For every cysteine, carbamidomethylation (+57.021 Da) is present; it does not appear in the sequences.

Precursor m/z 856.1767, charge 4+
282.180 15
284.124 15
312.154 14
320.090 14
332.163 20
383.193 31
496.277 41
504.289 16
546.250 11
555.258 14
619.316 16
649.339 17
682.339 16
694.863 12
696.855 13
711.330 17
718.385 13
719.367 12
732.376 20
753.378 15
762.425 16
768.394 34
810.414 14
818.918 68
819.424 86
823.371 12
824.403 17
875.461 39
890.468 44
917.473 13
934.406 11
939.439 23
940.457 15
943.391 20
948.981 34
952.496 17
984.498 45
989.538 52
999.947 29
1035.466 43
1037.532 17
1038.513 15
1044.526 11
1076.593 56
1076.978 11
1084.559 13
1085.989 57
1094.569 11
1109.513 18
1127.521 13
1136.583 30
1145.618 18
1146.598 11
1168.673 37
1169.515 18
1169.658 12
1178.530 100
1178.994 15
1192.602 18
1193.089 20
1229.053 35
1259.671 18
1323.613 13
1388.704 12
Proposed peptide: VDPAIGEAGDIDTSLAM(ox)LTFENGVVATVDNSRK (confident, 99%)
Modified residues: oxidation on M17 | Chemical formula: C145H237N39O54S | Mass error: +1.7 ppm | Share of listed intensity explained: 49% | Protein: Inositol 2-dehydrogenase (Esi_0022_0162, D8LIK6) | Measured neutral mass: 3420.678 Da | Order not fixed by the main ion series: V1-P3, G6-E7, G9-I11, D12-T13, S14-L15, G23-V24, N30-K33
Ions assigned: {"282.18": "internal PAI", "284.12": "internal DPA", "312.15": "b3", "332.16": "internal LAM(ox)", "383.19": "b4", "496.28": "b5", "504.29": "y4", "619.32": "y5", "682.34": "b7", "694.86": "y13²⁺", "718.39": "y6", "753.38": "b8", "768.39": "y14²⁺", "818.92": "y15²⁺", "819.42": "y7", "875.46": "y16²⁺", "890.47": "y8", "940.46": "y17-NH3²⁺", "948.98": "y17²⁺", "952.50": "y18-CH4SO²⁺", "984.50": "y18²⁺", "989.54": "y9", "1038.51": "b11", "1084.56": "y20²⁺", "1145.62": "y11", "1192.60": "y22²⁺", "1259.67": "y12", "1323.61": "b14-H2O", "1388.70": "y13"}

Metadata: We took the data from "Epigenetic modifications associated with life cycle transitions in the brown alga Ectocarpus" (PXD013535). Sample: Ectocarpus siliculosus. Conditions of this sample: strain: Ec32; material: histones from isolated nuclei; extract: acid-extracted histones, SDS-PAGE gel band, protease digest. For digestion, trypsin was used. The instrument was Q Exactive HF-X, and the fragmentation method was HCD.